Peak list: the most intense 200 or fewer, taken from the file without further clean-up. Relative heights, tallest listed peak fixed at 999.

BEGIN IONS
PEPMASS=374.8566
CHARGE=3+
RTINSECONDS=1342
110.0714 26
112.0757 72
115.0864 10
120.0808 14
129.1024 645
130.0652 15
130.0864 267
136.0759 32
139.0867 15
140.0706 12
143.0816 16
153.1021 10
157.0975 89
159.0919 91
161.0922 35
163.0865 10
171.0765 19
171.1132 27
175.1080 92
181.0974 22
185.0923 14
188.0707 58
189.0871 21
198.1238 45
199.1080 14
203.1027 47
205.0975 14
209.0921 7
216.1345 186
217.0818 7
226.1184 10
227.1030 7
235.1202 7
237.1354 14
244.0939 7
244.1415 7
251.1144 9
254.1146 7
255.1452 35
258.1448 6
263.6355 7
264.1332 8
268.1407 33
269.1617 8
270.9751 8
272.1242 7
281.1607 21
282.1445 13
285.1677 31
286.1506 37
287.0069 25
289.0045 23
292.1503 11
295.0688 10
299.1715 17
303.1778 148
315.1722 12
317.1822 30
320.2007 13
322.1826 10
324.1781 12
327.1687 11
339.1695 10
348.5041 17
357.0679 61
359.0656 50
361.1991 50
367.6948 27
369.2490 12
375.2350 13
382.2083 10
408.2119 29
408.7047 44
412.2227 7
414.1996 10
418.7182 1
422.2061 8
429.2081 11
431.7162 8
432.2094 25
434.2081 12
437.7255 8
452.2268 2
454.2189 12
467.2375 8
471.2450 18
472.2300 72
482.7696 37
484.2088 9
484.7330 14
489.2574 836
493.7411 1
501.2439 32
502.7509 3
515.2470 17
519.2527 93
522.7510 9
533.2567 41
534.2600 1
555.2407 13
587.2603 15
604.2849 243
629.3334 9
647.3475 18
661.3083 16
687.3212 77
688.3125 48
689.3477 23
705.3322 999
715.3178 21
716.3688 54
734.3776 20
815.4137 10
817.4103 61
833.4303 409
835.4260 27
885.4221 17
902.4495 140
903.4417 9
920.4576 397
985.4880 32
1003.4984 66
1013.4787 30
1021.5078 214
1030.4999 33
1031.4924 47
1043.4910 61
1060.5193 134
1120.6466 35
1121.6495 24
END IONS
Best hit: TTSKTDQRW (confidence 99%)
Mods: none; Molecular formula: C47H75N15O17; Theoretical neutral mass: 1121.5465 Da; Error: +1.3 ppm; Backbone bonds with an ion: 8 of 8; From protein: Double-strand break repair protein MRE11 (MRE11, P49959); Protein positions: 658-666; Taxon: Homo sapiens; Measured neutral mass: 1121.548 Da; Order not fixed by the main ion series: none
Ions assigned:
  159.0919 immonium W
  161.0922 int. TS-CO
  171.0765 int. TS-H2O
  175.1080 a2
  185.0923 b2-H2O
  189.0871 int. TS
  198.1238 int. SK-H2O
  203.1027 b2
  205.0975 y1
  216.1345 int. SK
  217.0818 int. TD
  244.0939 int. DQ
  272.1242 b3-H2O
  285.1677 int. QR
  299.1715 int. TSK-H2O
  317.1822 int. TSK
  361.1991 y2
  408.2119 y6-H2O^2
  408.7047 y6-NH3^2
  432.2094 int. SKTD
  471.2450 y3-H2O
  472.2300 y3-NH3
  489.2574 y3
  501.2439 int. TDQR
  587.2603 y4-NH3
  604.2849 y4
  687.3212 y5-H2O
  688.3125 y5-NH3
  705.3322 y5
  815.4137 y6-H2O
  833.4303 y6
  902.4495 y7-H2O
  903.4417 y7-NH3
  920.4576 y7
  1003.4984 y8-H2O
  1021.5078 y8

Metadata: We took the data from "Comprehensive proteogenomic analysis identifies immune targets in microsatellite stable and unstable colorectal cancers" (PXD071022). Species: Homo sapiens. Conditions of this sample: material: primary tumor tissue (colon); clinical group: colorectal adenocarcinoma; extract: HLA class I peptides (W6/32 immunoprecipitation). Sample preparation did not include digestion with a protease. The spectra were recorded on Orbitrap Ascend.